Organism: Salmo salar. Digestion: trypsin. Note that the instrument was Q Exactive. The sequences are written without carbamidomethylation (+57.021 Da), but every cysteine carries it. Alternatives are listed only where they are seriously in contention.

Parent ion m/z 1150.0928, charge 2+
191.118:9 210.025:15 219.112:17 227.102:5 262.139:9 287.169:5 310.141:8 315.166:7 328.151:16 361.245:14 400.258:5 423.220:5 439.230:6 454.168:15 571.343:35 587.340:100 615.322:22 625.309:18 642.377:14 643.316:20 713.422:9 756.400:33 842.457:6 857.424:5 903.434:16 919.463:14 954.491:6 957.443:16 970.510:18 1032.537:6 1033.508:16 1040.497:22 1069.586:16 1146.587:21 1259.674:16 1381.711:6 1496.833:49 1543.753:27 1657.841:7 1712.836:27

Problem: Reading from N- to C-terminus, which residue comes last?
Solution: K (lysine).

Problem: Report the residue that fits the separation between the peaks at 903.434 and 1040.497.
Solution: Difference 137.063, in line with histidine (H) (residue mass 137.059).

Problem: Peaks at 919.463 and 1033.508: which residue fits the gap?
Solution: The interval measures 114.045 and matches asparagine (N), residue mass 114.043.

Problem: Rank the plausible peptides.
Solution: AFVTSHIYNIIHSNDPETIK (confidence 99%)

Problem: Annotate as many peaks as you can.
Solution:
- 587.340: y5
- 756.400: b7
- 1712.836: b15
- 1543.753: y13
- 1040.497: y9
- 615.322: a6
- 1146.587: b10
- 643.316: b6
- 625.309: b6-H2O
- 219.112: b2
- 903.434: y8
- 1259.674: b11
- 1033.508: b9
- 328.151: PET internal
- 454.168: HSND internal
- 361.245: y3
- 919.463: b8
- 191.118: a2
- 310.141: PET-H2O internal
- 439.230: TSHI internal
- 227.102: PE internal

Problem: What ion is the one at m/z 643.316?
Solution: At m/z 643.316 the ion is b6, which denotes the first 6 residues (AFVTSH), charge 1+.

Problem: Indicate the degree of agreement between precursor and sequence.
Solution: m/z calculated: 1150.0895. Resulting error: +2.9 ppm.

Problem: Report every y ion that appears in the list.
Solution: y3, y5, y8, y9 and y13.

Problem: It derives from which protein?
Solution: Apolipoprotein B-100 (LOC106571178, A0A1S3M854), residues 591 to 610.